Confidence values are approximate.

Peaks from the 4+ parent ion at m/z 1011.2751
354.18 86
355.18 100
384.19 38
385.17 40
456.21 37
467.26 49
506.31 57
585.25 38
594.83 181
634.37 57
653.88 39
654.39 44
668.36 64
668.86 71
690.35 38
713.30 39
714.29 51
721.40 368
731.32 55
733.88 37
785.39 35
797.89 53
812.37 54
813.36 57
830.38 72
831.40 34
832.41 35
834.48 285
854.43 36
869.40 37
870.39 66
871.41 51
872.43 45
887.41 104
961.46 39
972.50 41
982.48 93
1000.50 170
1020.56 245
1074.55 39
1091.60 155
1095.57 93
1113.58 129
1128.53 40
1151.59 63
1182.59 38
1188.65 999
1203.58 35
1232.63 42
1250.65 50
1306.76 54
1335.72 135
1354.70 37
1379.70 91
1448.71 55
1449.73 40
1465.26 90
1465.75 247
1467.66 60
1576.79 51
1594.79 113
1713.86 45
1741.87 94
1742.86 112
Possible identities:
  QSSVAEEVGLLPQQIQAVRDDVESQFPAWISQFLAR: 0.90
Modifications: none
Chemical formula: C180H281N49O57
Matched intensity: 73%
Bond coverage: 13 of 35
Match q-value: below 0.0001
Taxon: Homo sapiens
Order not shown by the fragments: Q1-E7, P12-Q25, F33-R36
Fragment annotation:
506.31 y4
634.37 y5
721.40 y6
834.48 y7
1020.56 y8
1091.60 y9
1188.65 y10
594.83 y10++
1335.72 y11
668.36 y11++
1465.26 y25++
731.32 b7
830.38 b8
887.41 b9
1000.50 b10
1113.58 b11
384.19 b4-H2O
385.17 b4-NH3
456.21 b5-NH3
714.29 b7-NH3
813.36 b8-NH3
869.40 b9-H2O
870.39 b9-NH3
982.48 b10-H2O
1095.57 b11-H2O
1449.73 b14-NH3
972.50 a10
354.18 internal PQQ
355.18 internal PAW
467.26 internal LPQQ
668.86 y11++ isotope
1465.75 y25++ isotope

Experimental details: Organism of origin: Homo sapiens. Whole cell lysates pulled down with anti-Flag affinity gel; eluates run on SDS-PAGE, Coomassie-stained, all bands excised and in-gel digested; LC-MS/MS on Q Exactive HF; proteins searched against human UniProt at 1% FDR. Cleavage enzyme: trypsin. Recorded with HCD fragmentation (instrument: Q Exactive HF).